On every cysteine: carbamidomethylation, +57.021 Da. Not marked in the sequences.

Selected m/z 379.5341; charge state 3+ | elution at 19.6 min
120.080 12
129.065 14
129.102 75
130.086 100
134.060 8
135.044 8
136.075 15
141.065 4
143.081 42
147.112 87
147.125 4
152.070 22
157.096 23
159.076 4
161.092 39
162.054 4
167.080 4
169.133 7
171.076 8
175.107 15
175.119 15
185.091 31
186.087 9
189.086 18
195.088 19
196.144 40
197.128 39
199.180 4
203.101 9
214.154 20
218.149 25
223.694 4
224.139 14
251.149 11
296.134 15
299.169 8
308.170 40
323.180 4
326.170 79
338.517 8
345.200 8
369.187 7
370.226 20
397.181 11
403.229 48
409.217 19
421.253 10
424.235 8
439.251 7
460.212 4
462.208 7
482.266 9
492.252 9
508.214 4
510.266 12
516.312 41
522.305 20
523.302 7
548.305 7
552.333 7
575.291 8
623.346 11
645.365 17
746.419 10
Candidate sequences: unknown

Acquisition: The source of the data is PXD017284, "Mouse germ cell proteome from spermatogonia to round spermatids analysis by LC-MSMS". Sample organism: Mus musculus. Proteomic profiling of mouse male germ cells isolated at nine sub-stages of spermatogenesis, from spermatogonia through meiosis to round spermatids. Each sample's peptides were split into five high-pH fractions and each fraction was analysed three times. Recorded for this sample: material: male germ cells; fraction: fraction 3. Peptides were produced with trypsin as the protease. Note that the data were acquired on Q Exactive HF with HCD fragmentation.